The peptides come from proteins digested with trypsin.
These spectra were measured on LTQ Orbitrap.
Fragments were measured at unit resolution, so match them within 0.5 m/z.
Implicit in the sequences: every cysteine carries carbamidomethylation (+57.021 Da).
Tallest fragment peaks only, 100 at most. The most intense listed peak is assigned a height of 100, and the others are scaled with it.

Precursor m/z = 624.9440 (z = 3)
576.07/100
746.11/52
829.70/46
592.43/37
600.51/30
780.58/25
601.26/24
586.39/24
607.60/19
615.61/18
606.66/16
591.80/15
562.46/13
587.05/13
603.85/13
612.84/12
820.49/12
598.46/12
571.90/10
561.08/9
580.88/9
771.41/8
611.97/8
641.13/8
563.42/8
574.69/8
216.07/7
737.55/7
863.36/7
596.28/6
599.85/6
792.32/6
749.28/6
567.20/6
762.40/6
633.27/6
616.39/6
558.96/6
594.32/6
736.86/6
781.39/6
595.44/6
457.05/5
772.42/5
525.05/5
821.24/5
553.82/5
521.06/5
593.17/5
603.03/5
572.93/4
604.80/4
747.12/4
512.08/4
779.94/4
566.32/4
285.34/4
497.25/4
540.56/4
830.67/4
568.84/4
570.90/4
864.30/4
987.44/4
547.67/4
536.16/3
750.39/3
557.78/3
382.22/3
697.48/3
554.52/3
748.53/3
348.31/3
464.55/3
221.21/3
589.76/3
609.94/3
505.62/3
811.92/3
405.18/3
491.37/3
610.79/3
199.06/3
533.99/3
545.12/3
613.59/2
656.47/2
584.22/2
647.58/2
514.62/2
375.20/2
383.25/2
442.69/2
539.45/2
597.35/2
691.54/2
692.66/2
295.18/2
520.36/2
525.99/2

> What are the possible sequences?
SQS(ph)PLRGGM(ox)TEAAQTDK
How sure: 0.99

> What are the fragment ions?
216.07,b2
491.37,y4
562.46,y5
571.90,b11-98^2
576.07,b5-17
592.43,precursor-98^3
593.17,b5
607.60,b12-98^2
611.97,b11-18^2
633.27,y6
746.11,y14^2
749.28,b6
750.39,b6 M+1
762.40,y7
780.58,y15-98^2
820.49,y15-18^2
829.70,y15^2

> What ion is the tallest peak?
Ion b5-17 is the peak at m/z 576.07: the first 5 residues (SQSPL), charge 1+ after loss of ammonia.

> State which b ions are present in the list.
b2, b5 and b6.

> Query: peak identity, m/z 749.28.
m/z: 749.28 | Ion: b6 | Description: the first 6 residues (SQSPLR), charge 1+